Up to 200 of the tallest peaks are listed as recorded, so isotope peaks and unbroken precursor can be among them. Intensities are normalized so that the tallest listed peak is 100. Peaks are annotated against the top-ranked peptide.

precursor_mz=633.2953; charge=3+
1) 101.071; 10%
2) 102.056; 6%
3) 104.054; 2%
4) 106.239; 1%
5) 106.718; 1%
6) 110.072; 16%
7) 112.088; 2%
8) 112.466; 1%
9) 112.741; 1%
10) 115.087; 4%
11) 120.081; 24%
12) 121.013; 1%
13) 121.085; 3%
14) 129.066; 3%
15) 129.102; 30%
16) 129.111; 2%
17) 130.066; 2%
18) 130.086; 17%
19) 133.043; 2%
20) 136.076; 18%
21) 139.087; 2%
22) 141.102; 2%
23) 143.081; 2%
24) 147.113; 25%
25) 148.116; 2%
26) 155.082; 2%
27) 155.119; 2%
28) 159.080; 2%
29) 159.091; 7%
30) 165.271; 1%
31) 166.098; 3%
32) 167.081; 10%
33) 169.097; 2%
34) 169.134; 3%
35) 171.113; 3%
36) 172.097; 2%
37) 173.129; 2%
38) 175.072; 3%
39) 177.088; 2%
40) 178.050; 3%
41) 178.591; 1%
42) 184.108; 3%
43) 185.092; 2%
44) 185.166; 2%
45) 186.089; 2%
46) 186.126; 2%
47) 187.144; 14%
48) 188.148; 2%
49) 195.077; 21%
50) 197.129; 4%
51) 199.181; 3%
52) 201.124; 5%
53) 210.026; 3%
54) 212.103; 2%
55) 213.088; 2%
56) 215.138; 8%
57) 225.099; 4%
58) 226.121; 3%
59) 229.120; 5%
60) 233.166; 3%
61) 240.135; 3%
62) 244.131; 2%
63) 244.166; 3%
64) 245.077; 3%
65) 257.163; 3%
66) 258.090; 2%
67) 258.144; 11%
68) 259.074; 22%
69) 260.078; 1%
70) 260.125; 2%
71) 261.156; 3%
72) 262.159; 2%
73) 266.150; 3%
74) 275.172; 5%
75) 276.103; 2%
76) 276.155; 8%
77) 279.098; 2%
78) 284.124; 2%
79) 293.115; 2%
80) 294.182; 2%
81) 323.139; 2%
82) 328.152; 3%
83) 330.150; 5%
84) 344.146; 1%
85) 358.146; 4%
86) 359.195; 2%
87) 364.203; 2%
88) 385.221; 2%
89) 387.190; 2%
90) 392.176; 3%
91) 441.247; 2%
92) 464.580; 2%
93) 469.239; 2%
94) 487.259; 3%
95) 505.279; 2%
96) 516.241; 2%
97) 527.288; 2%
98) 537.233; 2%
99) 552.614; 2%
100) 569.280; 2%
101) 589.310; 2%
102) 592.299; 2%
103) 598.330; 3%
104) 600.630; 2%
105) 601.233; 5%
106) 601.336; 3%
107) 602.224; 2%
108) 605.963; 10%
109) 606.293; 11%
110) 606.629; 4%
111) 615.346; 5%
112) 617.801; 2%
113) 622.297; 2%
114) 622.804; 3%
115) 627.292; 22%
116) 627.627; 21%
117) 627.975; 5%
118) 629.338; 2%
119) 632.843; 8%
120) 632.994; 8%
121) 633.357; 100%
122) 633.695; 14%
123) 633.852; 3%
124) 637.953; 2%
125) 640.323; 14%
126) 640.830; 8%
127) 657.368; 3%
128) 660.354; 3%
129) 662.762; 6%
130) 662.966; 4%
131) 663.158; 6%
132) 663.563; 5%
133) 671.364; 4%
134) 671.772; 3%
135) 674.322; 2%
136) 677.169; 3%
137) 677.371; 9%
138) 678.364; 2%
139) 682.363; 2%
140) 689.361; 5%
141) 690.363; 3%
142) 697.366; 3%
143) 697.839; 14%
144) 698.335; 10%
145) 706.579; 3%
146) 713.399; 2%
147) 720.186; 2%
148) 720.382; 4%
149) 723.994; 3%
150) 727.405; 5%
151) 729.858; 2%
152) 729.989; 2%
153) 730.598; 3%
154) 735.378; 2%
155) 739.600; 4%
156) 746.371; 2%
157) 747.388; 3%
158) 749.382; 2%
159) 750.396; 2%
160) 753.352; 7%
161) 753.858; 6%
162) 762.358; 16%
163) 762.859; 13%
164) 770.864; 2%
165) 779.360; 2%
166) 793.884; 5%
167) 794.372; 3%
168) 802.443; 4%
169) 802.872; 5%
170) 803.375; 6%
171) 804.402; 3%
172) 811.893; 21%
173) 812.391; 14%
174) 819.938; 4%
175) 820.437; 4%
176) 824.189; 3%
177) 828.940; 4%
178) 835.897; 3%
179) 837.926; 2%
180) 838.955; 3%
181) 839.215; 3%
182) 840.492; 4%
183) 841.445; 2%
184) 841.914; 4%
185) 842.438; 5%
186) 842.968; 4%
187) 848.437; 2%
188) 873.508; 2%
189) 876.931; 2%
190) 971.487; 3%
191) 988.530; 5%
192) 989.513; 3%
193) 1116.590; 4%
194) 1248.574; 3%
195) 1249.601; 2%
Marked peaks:
- 129.102: y(1)-H2O
- 147.113: y(1)
- 259.074: b(2)-NH3
- 627.292: p-H2O+++
- 811.893: y(12)++
- 627.627: p-H2O+++ iso1
- 136.076: Imm-Y
- 130.086: y(1)-NH3
- 762.358: y(11)++
- 697.839: y(10)++
- 640.323: y(9)++
- 812.391: y(12)++ iso1
- 762.859: y(11)++ iso1
- 258.144: y(2)-H2O
- 101.071: a(1)
- 698.335: y(10)++ iso1
- 276.155: y(2)
- 640.830: y(9)++ iso1
- 159.091: Imm-W
- 753.352: y(11)-H2O++
- 102.056: Imm-E
- 753.858: y(11)-H2O++ iso1
- 803.375: y(12)-NH3++
- 689.361: y(5)
- 988.530: y(7)
- 601.233: b(5)-H2O
- 802.872: b(12)-H2O++
- 201.124: VE-CO internal
- 229.120: VE internal
- 358.146: b(3)-NH3
- 802.443: y(6)
- 1116.590: y(8)
- 690.363: y(5) iso1
- 245.077: ED internal
- 971.487: y(7)-NH3
- 130.066: y(2)-NH3++
- 276.103: b(2)
- 212.103: b(2)-CH4SO
- 258.090: b(2)-H2O
- 148.116: y(1) iso1
- 112.088: Imm-R-NH3
- 387.190: y(3)-H2O
- 104.054: Imm-M
- 279.098: DY internal
- 344.146: VED internal
- 260.078: b(2)-NH3 iso1
Sequence: QM[Oxidation]VEDYQWLRQEEK, probability 0.99
PTMs: oxidation on M2
Calculated mass: 1896.8676 Da
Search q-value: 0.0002
Source protein: Protein-tyrosine kinase 2-beta (PTK2B, Q14289)
Measured neutral mass: 1896.864 Da
Residues the ladder does not order: Q1-M2, R10-E12

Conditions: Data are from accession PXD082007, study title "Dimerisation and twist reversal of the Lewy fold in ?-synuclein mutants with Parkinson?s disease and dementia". Source species: Homo sapiens. Sample conditions: material: brain; extract: sarkosyl-insoluble fraction; clinical group: Parkinson's disease; method: label-free LC-MS/MS, Q Exactive Plus. Proteins were digested with trypsin. MS/MS fragmentation: HCD.